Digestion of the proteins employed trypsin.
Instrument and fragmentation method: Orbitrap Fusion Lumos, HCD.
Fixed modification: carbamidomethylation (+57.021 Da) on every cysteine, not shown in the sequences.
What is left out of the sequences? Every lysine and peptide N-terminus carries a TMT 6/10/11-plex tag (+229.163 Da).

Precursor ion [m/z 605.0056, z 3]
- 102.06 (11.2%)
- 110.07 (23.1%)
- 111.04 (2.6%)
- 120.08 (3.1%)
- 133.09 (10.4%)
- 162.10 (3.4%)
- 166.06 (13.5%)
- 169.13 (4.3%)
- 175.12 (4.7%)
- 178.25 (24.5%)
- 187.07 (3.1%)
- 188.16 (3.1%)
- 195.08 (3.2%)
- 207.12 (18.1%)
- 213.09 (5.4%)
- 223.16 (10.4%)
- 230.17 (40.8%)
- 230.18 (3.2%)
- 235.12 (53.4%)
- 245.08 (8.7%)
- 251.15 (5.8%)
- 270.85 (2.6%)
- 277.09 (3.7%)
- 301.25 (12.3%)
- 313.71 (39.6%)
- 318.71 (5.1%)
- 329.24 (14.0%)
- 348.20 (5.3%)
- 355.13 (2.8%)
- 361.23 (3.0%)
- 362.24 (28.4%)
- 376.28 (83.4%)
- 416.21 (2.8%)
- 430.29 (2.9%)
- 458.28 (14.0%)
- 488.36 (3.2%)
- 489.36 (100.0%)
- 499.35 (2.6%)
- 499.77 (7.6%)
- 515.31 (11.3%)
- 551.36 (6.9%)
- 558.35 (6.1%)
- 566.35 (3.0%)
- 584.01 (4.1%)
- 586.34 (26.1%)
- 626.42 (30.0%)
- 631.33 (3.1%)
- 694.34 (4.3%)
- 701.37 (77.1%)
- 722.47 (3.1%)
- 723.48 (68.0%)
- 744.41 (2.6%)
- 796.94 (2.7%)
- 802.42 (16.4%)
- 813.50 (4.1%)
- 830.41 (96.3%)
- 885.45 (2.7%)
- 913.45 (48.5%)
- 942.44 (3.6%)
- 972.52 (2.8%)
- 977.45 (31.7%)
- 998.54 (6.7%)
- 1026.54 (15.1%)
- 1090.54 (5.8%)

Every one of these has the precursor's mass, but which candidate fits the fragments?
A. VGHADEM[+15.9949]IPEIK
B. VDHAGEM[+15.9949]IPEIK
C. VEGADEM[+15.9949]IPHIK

It's C: VEGADEM[+15.9949]IPHIK. Compare the matched b and y ions: 3 for A, 3 for B and 14 for C.

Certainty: high, 99%
Annotation: y1 +K at 376.28, y2 +I at 489.36, y3 +H at 626.42, y3(2+) at 313.71, y4 +P at 723.48, y4(2+) at 362.24, b1 +V at 329.24, b2 +E at 458.28, b3 +G at 515.31, b4 +A at 586.34, b5 +D at 701.37, b6 +E at 830.41, b7 +M[+15.9949] at 977.45, b8 +I at 1090.54, b7-CH4SO at 913.45, b8-CH4SO at 1026.54, a1 at 301.25, a2 at 430.29, a4 at 558.35, a6 at 802.42, int. EG at 187.07, int. PH-CO at 207.12, int. HI-CO at 223.16, int. PH at 235.12, int. DE at 245.08, int. HI at 251.15, int. EM[+15.9949] at 277.09, int. IPH at 348.20, E immonium at 102.06, H immonium at 110.07, tag ion at 230.17